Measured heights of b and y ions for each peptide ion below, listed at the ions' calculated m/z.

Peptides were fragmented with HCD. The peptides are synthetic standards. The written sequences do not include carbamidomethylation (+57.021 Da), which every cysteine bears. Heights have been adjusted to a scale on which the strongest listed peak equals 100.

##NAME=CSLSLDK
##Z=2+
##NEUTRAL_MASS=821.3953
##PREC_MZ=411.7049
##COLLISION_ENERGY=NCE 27
#1 147.113:35.01 = y1
#2 248.070:37.01 = b2
#3 262.140:46.00 = y2
#4 361.154:11.00 = b3
#5 375.224:26.00 = y3
#6 448.186:4.00 = b4
#7 462.256:100.00 = y4
#8 575.340:81.98 = y5
#9 662.372:66.02 = y6
//

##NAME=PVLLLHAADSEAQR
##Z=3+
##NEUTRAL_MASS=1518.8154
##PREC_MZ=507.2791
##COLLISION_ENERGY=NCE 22
#1 197.128:17.00 = b2
#2 310.213:3.00 = b3
#3 337.223:16.00 = b6^2+
#4 372.742:11.00 = b7^2+
#5 374.215:3.00 = y3
#6 408.261:6.00 = b8^2+
#7 423.297:2.00 = b4
#8 424.199:2.00 = y8^2+
#9 465.774:5.00 = b9^2+
#10 492.728:9.00 = y9^2+
#11 503.257:2.00 = y4
#12 509.290:1.00 = b10^2+
#13 536.381:3.00 = b5
#14 549.270:9.00 = y10^2+
#15 573.811:2.00 = b11^2+
#16 590.289:6.00 = y5
#17 605.812:13.00 = y11^2+
#18 662.354:100.00 = y12^2+
#19 673.440:2.00 = b6
#20 705.316:8.00 = y6
#21 711.889:25.00 = y13^2+
#22 776.353:11.00 = y7
#23 847.390:10.00 = y8
#24 984.449:1.00 = y9
//

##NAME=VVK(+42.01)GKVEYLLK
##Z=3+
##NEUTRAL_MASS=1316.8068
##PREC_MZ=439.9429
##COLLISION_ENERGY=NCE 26
#1 147.113:9.00 = y1
#2 199.144:8.00 = b2
#3 260.197:6.00 = y2
#4 369.250:3.00 = b3
#5 373.281:2.00 = y3
#6 475.289:9.00 = y8^2+
#7 536.344:5.00 = y4
#8 554.366:1.00 = b5
#9 560.342:100.00 = y9^2+
#10 609.876:58.01 = y10^2+
#11 665.387:5.00 = y5
#12 764.455:6.00 = y6
#13 945.540:2.00 = b8
#14 949.572:10.00 = y8
//

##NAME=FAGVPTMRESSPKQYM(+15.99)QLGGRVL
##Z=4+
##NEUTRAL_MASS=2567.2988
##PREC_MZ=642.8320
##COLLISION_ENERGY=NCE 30
#1 132.102:6.25 = y1
#2 219.113:27.49 = b2
#3 231.170:1.25 = y2
#4 276.134:33.74 = b3
#5 375.203:5.00 = b4
#6 501.314:13.75 = y5
#7 614.398:6.25 = y6
#8 622.328:2.50 = y16^3+
#9 703.385:5.00 = y12^2+
#10 732.042:100.00 = y19^3+
#11 742.457:6.25 = y7
#12 765.065:3.75 = y20^3+
#13 784.072:53.76 = y21^3+
#14 807.751:20.00 = y22^3+
#15 889.492:5.00 = y8
#16 1052.556:3.75 = y9
#17 1097.559:5.00 = y19^2+
#18 1180.614:1.25 = y10
//

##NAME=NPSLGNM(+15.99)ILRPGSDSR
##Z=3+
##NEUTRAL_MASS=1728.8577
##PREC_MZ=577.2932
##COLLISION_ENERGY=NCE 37
#1 175.119:6.00 = y1
#2 212.103:13.00 = b2
#3 262.151:100.00 = y2
#4 299.135:2.00 = b3
#5 309.646:1.00 = y6^2+
#6 377.178:1.00 = y3
#7 387.696:5.00 = y7^2+
#8 444.238:8.00 = y8^2+
#9 500.780:8.00 = y9^2+
#10 574.298:3.00 = y10^2+
#11 618.284:17.00 = y6
#12 631.320:4.00 = y11^2+
#13 659.830:21.00 = y12^2+
#14 716.372:13.00 = y13^2+
#15 759.888:10.00 = y14^2+
//

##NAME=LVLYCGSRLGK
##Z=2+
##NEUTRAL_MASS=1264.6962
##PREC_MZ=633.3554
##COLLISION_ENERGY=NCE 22
#1 147.113:5.00 = y1
#2 204.134:7.00 = y2
#3 213.160:37.99 = b2
#4 317.218:8.00 = y3
#5 326.244:21.00 = b3
#6 389.205:3.00 = y7^2+
#7 470.737:20.00 = y8^2+
#8 473.319:3.00 = y4
#9 489.307:5.00 = b4
#10 527.279:100.00 = y9^2+
#11 576.813:16.00 = y10^2+
#12 617.373:18.99 = y6
#13 649.338:6.00 = b5
#14 777.404:31.01 = y7
#15 940.467:35.01 = y8
#16 949.492:7.00 = b8
#17 1053.551:29.00 = y9
#18 1062.576:4.00 = b9
#19 1119.598:5.00 = b10
//

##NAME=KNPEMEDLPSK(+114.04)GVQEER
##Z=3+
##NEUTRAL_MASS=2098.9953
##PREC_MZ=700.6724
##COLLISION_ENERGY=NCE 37
#1 175.119:25.00 = y1
#2 243.145:14.00 = b2
#3 304.162:30.00 = y2
#4 340.198:2.00 = b3
#5 433.204:11.00 = y3
#6 469.241:4.00 = b4
#7 480.249:4.00 = y7^2+
#8 523.765:5.00 = y8^2+
#9 561.263:28.00 = y4
#10 572.291:32.01 = y9^2+
#11 600.281:8.00 = b5
#12 628.833:2.00 = y10^2+
#13 660.331:17.00 = y5
#14 717.353:100.00 = y6
#15 729.324:4.00 = b6
#16 844.351:32.01 = b7
#17 929.436:6.00 = y15^2+
#18 957.435:15.00 = b8
#19 959.490:21.00 = y7
#20 1046.522:48.00 = y8
#21 1141.519:3.00 = b10
#22 1143.575:79.00 = y9
#23 1256.659:9.00 = y10
#24 1371.686:6.00 = y11
#25 1500.729:5.00 = y12
//

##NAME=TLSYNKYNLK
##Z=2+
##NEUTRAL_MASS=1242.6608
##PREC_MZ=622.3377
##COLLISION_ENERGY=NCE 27
#1 147.113:18.01 = y1
#2 215.139:49.00 = b2
#3 260.197:8.00 = y2
#4 302.171:12.00 = b3
#5 374.240:7.00 = y3
#6 390.224:2.00 = y6^2+
#7 471.756:8.00 = y7^2+
#8 492.743:2.00 = b8^2+
#9 515.272:100.00 = y8^2+
#10 537.303:12.00 = y4
#11 571.814:23.00 = y9^2+
#12 579.277:2.00 = b5
#13 665.398:8.00 = y5
#14 707.372:2.00 = b6
#15 779.441:18.01 = y6
#16 870.436:3.00 = b7
#17 942.504:17.00 = y7
#18 984.479:7.00 = b8
#19 1029.536:83.98 = y8
#20 1097.563:8.00 = b9
//

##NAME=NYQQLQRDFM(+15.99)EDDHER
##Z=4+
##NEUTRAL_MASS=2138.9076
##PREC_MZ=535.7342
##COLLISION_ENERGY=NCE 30
#1 175.119:34.62 = y1
#2 221.114:30.76 = y3^2+
#3 278.114:42.31 = b2
#4 278.627:53.86 = y4^2+
#5 304.162:15.38 = y2
#6 336.141:23.07 = y5^2+
#7 400.662:7.69 = y6^2+
#8 406.172:19.23 = b3
#9 441.220:73.10 = y3
#10 455.854:34.62 = y10^3+
#11 474.180:26.93 = y7^2+
#12 498.541:42.31 = y11^3+
#13 536.235:57.71 = y12^3+
#14 547.714:26.93 = y8^2+
#15 556.247:38.45 = y4
#16 578.922:53.86 = y13^3+
#17 605.227:15.38 = y9^2+
#18 621.608:26.93 = y14^3+
#19 671.274:46.14 = y5
#20 675.962:15.38 = y15^3+
#21 683.278:53.86 = y10^2+
#22 747.307:69.24 = y11^2+
#23 800.317:53.86 = y6
#24 803.849:100.00 = y12^2+
#25 867.879:53.86 = y13^2+
//

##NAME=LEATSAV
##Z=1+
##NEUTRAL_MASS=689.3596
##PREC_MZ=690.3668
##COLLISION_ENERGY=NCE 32
#1 118.086:3.00 = y1
#2 189.123:20.00 = y2
#3 243.134:100.00 = b2
#4 276.155:13.00 = y3
#5 314.171:54.00 = b3
#6 377.203:10.00 = y4
#7 415.219:16.00 = b4
#8 448.240:6.00 = y5
#9 502.251:8.00 = b5
#10 573.288:8.00 = b6
//